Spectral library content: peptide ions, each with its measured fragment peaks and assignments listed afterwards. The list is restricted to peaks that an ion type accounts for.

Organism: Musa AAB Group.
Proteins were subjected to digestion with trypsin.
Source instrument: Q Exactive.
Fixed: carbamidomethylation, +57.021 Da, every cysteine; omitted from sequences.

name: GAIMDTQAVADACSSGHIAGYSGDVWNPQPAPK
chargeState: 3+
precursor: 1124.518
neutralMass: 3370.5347
MZ: [232.075, 242.150, 247.074, 297.191, 348.122, 357.178, 360.158, 373.190, 394.208, 400.221, 412.255, 416.178, 418.139, 476.179, 488.217, 571.256, 589.266, 637.366, 699.316, 717.324, 751.407, 770.353, 771.342, 788.363, 869.421, 887.425, 937.486, 1036.564, 1114.513, 1150.028, 1207.542, 1243.076, 1292.608, 1295.641, 1328.126, 1383.613, 1392.146, 1392.649, 1442.681, 1458.688, 1500.177, 1515.730, 1565.709, 1586.767, 1699.842]
rel: [14, 100, 6, 11, 7, 12, 16, 14, 16, 6, 85, 13, 17, 13, 16, 14, 33, 92, 12, 24, 36, 18, 14, 43, 13, 28, 43, 20, 17, 23, 30, 72, 58, 36, 57, 20, 10, 24, 24, 12, 25, 46, 13, 51, 19]
ann: ["int. AC", "b3+", "int. MD", "y3-H2O+", "int. MDT", "int. AVAD", "int. IMD", "b4+", "int. PQPA", "int. TQAV", "y4+", "int. DTQA", "int. ADAC", "int. MDTQ", "b5+", "b6-H2O+", "b6+", "y6+", "b7-H2O+", "b7+", "y7+", "b8-H2O+", "b8-NH3+", "b8+", "b9-H2O+", "b9+", "y8+", "y9+", "y21++", "y22++", "y23++", "y24++", "y25++", "y12+", "y26++", "y27-NH3++", "y27++", "y27++ isotope", "y28++", "y13+", "y29++", "y14+", "y30++", "y15+", "y16+"]
P(correct): 99%